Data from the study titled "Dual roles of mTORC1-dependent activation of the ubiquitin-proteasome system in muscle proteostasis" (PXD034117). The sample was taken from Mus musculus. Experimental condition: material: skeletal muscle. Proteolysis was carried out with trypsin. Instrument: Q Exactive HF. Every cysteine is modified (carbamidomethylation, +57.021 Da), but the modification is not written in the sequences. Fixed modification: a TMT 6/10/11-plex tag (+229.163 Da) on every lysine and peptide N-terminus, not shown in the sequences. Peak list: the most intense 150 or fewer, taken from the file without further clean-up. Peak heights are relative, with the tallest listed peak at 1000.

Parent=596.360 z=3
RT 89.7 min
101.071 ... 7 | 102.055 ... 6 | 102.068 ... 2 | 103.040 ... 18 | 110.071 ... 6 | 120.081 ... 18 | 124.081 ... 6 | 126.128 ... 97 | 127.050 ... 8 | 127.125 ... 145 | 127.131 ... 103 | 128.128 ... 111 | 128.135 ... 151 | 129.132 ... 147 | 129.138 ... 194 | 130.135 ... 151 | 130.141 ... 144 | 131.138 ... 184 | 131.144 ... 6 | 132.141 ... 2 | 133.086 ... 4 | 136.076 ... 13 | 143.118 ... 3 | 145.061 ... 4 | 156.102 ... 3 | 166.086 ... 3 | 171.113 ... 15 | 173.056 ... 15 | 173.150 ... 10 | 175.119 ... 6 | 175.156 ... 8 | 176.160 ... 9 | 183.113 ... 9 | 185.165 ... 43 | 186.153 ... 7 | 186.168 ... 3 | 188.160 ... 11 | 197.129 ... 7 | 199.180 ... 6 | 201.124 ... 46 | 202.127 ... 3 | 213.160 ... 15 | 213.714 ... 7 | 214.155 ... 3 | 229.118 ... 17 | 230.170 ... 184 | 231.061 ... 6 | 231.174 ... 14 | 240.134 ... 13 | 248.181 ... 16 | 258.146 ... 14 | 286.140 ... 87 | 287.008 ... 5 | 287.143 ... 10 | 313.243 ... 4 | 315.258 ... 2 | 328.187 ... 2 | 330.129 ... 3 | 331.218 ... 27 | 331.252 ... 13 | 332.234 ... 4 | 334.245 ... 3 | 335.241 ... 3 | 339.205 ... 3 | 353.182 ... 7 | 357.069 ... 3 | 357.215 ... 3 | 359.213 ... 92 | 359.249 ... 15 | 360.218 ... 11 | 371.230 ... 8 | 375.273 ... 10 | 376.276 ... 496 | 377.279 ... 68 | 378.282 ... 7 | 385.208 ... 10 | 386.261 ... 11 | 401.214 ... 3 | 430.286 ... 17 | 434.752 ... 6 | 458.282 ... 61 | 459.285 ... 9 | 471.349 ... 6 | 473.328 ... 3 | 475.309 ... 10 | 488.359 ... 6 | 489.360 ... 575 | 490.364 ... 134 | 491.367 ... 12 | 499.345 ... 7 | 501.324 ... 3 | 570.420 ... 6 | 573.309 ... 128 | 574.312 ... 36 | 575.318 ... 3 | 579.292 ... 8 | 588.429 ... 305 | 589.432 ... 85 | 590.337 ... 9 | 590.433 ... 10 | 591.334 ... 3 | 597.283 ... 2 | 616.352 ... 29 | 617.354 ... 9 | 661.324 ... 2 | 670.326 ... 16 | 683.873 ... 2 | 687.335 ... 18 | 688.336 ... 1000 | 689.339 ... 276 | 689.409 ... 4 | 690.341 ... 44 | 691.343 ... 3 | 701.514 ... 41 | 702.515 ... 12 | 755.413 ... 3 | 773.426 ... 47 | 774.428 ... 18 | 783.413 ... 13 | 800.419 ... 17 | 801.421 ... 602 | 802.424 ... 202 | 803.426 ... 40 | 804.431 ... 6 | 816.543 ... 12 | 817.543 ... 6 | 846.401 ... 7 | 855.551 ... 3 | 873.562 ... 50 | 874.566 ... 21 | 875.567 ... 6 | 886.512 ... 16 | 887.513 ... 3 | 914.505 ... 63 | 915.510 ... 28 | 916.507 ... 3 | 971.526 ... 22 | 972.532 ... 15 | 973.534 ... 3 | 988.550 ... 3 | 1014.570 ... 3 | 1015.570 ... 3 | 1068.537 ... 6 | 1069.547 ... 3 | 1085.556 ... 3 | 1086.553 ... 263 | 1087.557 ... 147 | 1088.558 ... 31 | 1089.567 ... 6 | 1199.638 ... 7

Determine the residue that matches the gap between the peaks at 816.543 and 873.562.
The gap is 57.019, which matches glycine (G), residue mass 57.021.

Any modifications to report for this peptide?
None to report.

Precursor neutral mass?
Computed: 1786.058 Da. Method: (m/z − 1.00728) × 3.

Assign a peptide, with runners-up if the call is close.
1. EVDDLIGDIVLK 0.99

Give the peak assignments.
| m/z | ion |
|---|---|
| 102.055 | E immonium |
| 126.128 | reporter |
| 127.125 | reporter |
| 127.131 | reporter |
| 128.128 | reporter |
| 128.135 | reporter |
| 129.132 | reporter |
| 129.138 | reporter |
| 130.135 | reporter |
| 130.141 | reporter |
| 131.138 | reporter |
| 131.144 | reporter |
| 132.141 | reporter isotope |
| 143.118 | internal-IG-CO |
| 145.061 | internal-GD-CO |
| 171.113 | internal-IG |
| 173.056 | internal-GD |
| 185.165 | internal-IV-CO |
| 186.168 | internal-IV-CO isotope |
| 201.124 | internal-DL-CO |
| 202.127 | internal-DL-CO isotope |
| 213.160 | internal-IV |
| 229.118 | internal-DL |
| 230.170 | tag ion |
| 231.061 | internal-DD |
| 231.174 | tag ion isotope |
| 286.140 | internal-IGD |
| 287.143 | internal-IGD isotope |
| 328.187 | internal-DIV |
| 330.129 | internal-VDD |
| 331.218 | a1+ |
| 359.213 | b1+ |
| 359.249 | y1-NH3+ |
| 360.218 | b1+ isotope |
| 376.276 | y1+ |
| 377.279 | y1+ isotope |
| 378.282 | y1+ 2nd isotope |
| 385.208 | internal-GDIV |
| 430.286 | a2+ |
| 458.282 | b2+ |
| 459.285 | b2+ isotope |
| 471.349 | y2-H2O+ |
| 489.360 | y2+ |
| 490.364 | y2+ isotope |
| 491.367 | y2+ 2nd isotope |
| 570.420 | y3-H2O+ |
| 573.309 | b3+ |
| 574.312 | b3+ isotope |
| 575.318 | b3+ 2nd isotope |
| 588.429 | y3+ |
| 589.432 | y3+ isotope |
| 590.433 | y3+ 2nd isotope |
| 670.326 | b4-H2O+ |
| 688.336 | b4+ |
| 689.339 | b4+ isotope |
| 690.341 | b4+ 2nd isotope |
| 691.343 | b4+ 3rd isotope |
| 701.514 | y4+ |
| 702.515 | y4+ isotope |
| 773.426 | a5+ |
| 774.428 | a5+ isotope |
| 783.413 | b5-H2O+ |
| 801.421 | b5+ |
| 802.424 | b5+ isotope |
| 803.426 | b5+ 2nd isotope |
| 804.431 | b5+ 3rd isotope |
| 816.543 | y5+ |
| 817.543 | y5+ isotope |
| 855.551 | y6-H2O+ |
| 873.562 | y6+ |
| 874.566 | y6+ isotope |
| 875.567 | y6+ 2nd isotope |
| 886.512 | a6+ |
| 887.513 | a6+ isotope |
| 914.505 | b6+ |
| 915.510 | b6+ isotope |
| 916.507 | b6+ 2nd isotope |
| 971.526 | b7+ |
| 972.532 | b7+ isotope |
| 973.534 | b7+ 2nd isotope |
| 1068.537 | b8-H2O+ |
| 1069.547 | b8-H2O+ isotope |
| 1086.553 | b8+ |
| 1087.557 | b8+ isotope |
| 1088.558 | b8+ 2nd isotope |
| 1089.567 | b8+ 3rd isotope |
| 1199.638 | b9+ |

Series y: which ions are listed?
y1, y2, y3, y4, y5 and y6.

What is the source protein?
Bis(5'-adenosyl)-triphosphatase enpp4 (Enpp4, Q8BTJ4), residues 212 to 223.